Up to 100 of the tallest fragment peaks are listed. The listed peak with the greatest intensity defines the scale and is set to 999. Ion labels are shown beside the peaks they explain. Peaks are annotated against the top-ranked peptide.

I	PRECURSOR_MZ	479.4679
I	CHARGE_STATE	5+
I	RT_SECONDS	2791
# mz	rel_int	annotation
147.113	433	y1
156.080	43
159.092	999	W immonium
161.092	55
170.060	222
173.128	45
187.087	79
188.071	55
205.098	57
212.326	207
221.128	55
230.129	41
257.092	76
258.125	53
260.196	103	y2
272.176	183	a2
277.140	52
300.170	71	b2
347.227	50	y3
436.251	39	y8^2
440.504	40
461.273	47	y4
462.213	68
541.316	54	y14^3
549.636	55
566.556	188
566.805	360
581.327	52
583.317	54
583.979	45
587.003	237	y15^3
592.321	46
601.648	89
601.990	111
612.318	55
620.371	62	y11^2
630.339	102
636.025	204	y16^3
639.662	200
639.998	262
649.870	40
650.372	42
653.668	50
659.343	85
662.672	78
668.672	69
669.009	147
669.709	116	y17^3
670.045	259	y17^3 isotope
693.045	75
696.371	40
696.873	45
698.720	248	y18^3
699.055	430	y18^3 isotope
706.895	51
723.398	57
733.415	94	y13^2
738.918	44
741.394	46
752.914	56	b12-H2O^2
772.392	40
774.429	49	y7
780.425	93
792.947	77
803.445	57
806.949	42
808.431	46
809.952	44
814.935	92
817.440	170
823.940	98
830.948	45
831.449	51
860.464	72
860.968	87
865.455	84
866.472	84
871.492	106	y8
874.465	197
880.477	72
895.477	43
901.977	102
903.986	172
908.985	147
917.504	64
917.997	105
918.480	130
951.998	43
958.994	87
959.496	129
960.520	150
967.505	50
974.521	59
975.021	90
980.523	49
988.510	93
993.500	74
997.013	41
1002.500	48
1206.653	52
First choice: LWSTFHRPELVRPALENSLK
Certainty: 0.99
Modifications: none
Mass error: +0.7 ppm
Intensity explained: 36%
Source protein: Aldo-keto reductase family 1 member C3 (AKR1C3, P42330)
Location: 85-104
Organism: Homo sapiens

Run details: The sample under study is from Homo sapiens. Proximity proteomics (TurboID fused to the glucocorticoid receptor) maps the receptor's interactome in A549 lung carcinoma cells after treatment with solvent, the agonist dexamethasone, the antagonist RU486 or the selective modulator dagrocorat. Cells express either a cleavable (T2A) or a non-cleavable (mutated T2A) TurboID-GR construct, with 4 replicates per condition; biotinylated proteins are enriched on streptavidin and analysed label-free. Sample conditions: strain: A549; material: cells; extract: streptavidin pull-down of biotinylated proteins. The peptides come from proteins digested with trypsin. The peptide ions were fragmented by HCD; the mass spectrometer was Q Exactive HF.